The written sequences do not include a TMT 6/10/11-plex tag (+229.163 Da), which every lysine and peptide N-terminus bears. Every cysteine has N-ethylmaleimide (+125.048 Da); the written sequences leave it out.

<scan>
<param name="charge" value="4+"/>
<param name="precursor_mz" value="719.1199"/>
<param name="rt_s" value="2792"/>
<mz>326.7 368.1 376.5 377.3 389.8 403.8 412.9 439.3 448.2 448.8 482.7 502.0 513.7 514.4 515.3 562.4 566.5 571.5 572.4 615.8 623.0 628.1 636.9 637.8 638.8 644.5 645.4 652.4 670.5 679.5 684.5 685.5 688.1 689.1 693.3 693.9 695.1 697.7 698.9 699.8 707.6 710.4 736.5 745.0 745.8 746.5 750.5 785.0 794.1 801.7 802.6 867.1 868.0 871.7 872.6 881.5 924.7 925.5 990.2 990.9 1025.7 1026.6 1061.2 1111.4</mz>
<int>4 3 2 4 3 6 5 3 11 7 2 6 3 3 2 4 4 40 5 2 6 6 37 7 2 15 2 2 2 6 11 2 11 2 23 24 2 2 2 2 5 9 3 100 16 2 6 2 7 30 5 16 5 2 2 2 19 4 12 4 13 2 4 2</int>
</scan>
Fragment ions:
* 644.5 = y_8^2
* 688.1 = y_9^2 +S
* 745.0 = y_11^2 +GG
* 801.7 = y_12^2 +L
* 867.1 = y_13^2 +M
* 924.7 = y_14^2 +D
* 990.2 = y_15^2 +M
* 1025.7 = y_16^2 +A
* 1061.2 = y_17^2 +A
* 652.4 = b_4
* 448.2 = b_7^2 +TAA
* 571.5 = b_9^2 +MD
* 636.9 = b_10^2 +M
* 693.3 = b_11^2 +L
* 750.5 = b_13^2 +GG
* 794.1 = b_14^2 +S
* 684.5 = b_11-18^2
Possible sequences:
1. TAIHTAAMDMLGGSGVENQCRK | 99%
Molecular formula: C114[13C]8H203N33[15N]2O38S3
Theoretical neutral mass: 2872.4399 Da
Bonds covered: 10 of 21
Observed mass: 2872.450 Da

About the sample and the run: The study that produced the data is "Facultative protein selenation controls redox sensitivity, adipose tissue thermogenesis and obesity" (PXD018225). Species sampled: Mus musculus. Proteolysis was carried out with trypsin. Spectra were acquired by CID fragmentation; the instrument was LTQ Orbitrap Velos. Fragment masses are of low resolution, good to about 0.5 m/z.